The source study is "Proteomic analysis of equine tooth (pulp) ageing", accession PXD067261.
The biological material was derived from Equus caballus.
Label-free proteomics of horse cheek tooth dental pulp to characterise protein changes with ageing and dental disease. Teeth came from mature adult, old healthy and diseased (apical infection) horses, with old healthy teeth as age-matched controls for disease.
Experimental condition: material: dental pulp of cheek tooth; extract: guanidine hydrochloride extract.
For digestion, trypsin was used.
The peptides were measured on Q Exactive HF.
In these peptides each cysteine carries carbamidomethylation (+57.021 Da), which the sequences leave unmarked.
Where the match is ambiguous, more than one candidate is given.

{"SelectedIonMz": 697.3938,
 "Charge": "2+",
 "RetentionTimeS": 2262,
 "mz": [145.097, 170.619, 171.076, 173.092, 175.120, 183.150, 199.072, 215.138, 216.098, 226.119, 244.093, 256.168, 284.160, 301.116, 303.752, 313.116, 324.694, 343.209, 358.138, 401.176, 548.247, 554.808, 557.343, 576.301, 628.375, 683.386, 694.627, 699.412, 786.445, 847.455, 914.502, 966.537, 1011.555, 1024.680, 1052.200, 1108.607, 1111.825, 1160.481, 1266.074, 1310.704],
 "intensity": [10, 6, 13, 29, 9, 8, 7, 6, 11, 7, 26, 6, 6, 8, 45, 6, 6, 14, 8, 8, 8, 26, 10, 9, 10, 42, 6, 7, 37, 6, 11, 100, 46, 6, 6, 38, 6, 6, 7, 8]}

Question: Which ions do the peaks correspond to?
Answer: 175.120 -> y1, 343.209 -> y3, 557.343 -> y5, 628.375 -> y6, 699.412 -> y7, 786.445 -> y8, 914.502 -> y9, 1011.555 -> y10, 1108.607 -> y11, 554.808 -> y11++, 173.092 -> b2, 145.097 -> a2

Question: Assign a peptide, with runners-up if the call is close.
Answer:
* TALPPQSAATLPAR (prob. 99%)

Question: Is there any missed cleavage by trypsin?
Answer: None were missed.

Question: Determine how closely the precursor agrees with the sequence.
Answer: Taking 697.3935 as the calculated m/z, the error equals +0.4 ppm.